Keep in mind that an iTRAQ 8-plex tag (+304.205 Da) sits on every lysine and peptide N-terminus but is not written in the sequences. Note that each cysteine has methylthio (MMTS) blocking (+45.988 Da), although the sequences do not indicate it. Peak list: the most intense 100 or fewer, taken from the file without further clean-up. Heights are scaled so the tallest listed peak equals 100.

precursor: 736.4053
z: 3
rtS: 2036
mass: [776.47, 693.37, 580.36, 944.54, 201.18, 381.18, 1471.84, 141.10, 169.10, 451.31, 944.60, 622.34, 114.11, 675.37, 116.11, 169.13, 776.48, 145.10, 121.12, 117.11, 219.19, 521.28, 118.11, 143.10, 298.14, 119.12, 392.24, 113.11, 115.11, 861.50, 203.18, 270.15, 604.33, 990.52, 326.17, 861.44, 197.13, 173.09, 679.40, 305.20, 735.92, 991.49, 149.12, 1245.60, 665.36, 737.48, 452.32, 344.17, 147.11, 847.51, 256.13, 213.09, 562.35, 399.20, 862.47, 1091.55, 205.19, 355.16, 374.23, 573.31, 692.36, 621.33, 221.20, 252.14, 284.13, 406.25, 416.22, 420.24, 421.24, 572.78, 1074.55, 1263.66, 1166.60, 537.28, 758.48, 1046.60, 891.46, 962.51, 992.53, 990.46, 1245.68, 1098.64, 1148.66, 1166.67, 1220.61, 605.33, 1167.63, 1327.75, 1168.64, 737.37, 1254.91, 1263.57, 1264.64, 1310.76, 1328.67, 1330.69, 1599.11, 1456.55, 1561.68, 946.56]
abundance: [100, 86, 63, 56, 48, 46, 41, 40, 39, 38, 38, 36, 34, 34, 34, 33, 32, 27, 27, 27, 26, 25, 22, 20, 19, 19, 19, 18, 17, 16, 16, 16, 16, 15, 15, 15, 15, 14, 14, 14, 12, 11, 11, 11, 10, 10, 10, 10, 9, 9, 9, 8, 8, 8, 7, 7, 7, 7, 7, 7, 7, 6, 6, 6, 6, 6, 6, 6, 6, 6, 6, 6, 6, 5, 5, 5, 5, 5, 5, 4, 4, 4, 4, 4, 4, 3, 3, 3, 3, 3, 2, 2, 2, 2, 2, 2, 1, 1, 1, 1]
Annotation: b4 at 693.37; y2 at 580.36; y1 at 451.31; b3 at 622.34; reporter ion at 114.11; b4-H2O at 675.37; reporter ion at 116.11; y4 at 776.48; reporter ion at 121.12; reporter ion at 117.11; b2 at 521.28; reporter ion at 118.11; reporter ion at 119.12; b1 at 392.24; reporter ion at 113.11; reporter ion at 115.11; b3-H2O at 604.33; b7 at 990.52; int PVE at 326.17; b6 at 861.44; b10-H2O at 1245.60; y10-NH3²⁺ at 665.36; y5 at 847.51; y2-H2O at 562.35; b8 at 1091.55; y4-H2O at 758.48; a7 at 962.51; y8-H2O at 1098.64
Match: SETAPAETATPAPVEK
Est. probability: 99%
Elemental formula: C82[13C]14H159N23[15N]2O33; Calculated mass: 2206.1943 Da; Precursor error: -0.1 ppm; Intensity explained: 41%; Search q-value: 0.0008; From protein: Histone H1.5 (H1-5, P16401); Protein positions: 2-17; Species: Homo sapiens; Neutral mass: 2206.194 Da; Stretches of unproven order: P5-A6, A9-P11, P13-V14

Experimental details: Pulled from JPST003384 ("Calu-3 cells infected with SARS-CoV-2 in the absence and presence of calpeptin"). Taxonomy: Homo sapiens. Conditions of this sample: strain: Calu-3; material: cells. For digestion, trypsin was used. Which instrument? TripleTOF 5600.